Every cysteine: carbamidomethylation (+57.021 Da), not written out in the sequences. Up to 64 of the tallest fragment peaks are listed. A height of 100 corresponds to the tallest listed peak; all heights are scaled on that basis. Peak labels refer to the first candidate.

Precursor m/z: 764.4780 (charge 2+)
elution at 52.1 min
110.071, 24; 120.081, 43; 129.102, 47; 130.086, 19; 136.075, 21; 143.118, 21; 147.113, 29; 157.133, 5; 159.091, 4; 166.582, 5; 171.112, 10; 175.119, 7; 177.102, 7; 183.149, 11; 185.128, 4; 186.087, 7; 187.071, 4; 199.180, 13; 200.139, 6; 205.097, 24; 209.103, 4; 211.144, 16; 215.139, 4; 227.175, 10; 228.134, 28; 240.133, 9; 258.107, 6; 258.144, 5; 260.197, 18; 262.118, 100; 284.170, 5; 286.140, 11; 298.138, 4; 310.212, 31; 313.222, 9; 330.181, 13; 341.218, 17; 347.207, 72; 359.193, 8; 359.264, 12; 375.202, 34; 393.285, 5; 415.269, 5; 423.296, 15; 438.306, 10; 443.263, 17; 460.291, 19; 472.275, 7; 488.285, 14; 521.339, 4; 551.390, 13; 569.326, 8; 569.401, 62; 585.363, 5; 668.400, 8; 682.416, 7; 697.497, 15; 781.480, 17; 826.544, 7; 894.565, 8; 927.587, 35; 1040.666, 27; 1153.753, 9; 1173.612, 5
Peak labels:
y1 +K	147.113
y2 +L	260.197
y3 +V	359.264
y5 +PI	569.401
y6 +K	697.497
y7 +E	826.544
y8 +T	927.587
y9 +L	1040.666
y10 +L	1153.753
b2 +FG	205.097
b3 +G	262.118
b4 +L	375.202
b5 +L	488.285
y1-H2O	129.102
y1-NH3	130.086
b13-H2O^2	682.416
a2	177.102
a4	347.207
a5	460.291
GL-CO internal	143.118
GL internal	171.112
PI-CO internal	183.149
LL-CO internal	199.180
PI internal	211.144
LT internal	215.139
LL internal	227.175
GGL internal	228.134
EK-H2O internal	240.133
EK internal	258.144
PIV internal	310.212
GGLL internal	341.218
TEK internal	359.193
PIVL internal	423.296
KPIV internal	438.306
LTEK internal	472.275
immonium F	120.081
Sequences that fit: {"FGGLLLTEKPIVLK": "99%"}
PTMs: none | Calculated monoisotopic mass: 1526.9436 Da | Bond coverage: 11 of 13 | Measured neutral mass: 1526.941 Da

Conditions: The sample derives from Homo sapiens. Experimental condition: clinical group: histologically normal; time: fetal; material: liver; extract: SDS-PAGE gel protein fractionation; method: gel fractionation, LTQ Orbitrap Velos; fraction: 18. The sample was digested using trypsin. The experiment used HCD for fragmentation.